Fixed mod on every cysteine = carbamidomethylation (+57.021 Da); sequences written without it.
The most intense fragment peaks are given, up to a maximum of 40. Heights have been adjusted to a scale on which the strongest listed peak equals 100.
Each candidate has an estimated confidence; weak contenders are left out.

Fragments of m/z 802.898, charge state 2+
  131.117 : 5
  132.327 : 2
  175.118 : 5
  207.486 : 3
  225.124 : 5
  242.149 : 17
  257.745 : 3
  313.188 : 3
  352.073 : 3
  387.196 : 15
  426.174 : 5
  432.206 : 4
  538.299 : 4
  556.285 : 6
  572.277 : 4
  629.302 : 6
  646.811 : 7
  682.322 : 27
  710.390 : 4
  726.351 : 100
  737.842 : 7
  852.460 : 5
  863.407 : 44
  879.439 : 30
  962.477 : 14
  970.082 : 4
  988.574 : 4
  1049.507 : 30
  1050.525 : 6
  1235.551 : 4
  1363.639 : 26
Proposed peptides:
1) LQAGWSVHPGGQPDR (prob. 0.99)
Molecular formula: C70H105N23O21
Calculated monoisotopic mass: 1603.7855 Da
Explained intensity: 87%
Backbone bonds with an ion: 10 of 14
From protein: Rabphilin-3A (RPH3A, Q9Y2J0)
Protein positions: 29-43
Order not shown by the fragments: L1-Q2, G4-W5, G11-Q12, P13-D14
Fragment ions: y(1) at 175.118, b(2)-NH3 at 225.124, b(2) at 242.149, b(3) at 313.188, y(3) at 387.196, y(8)++ at 432.206, b(5) at 556.285, y(5) at 572.277, y(6) at 629.302, y(12)++ at 646.811, y(13)++ at 682.322, y(7) at 726.351, y(14)-NH3++ at 737.842, y(8) at 863.407, b(8) at 879.439, y(9) at 962.477, y(10) at 1049.507, y(13) at 1363.639

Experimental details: Derived from Homo sapiens. Spectra were acquired by HCD fragmentation.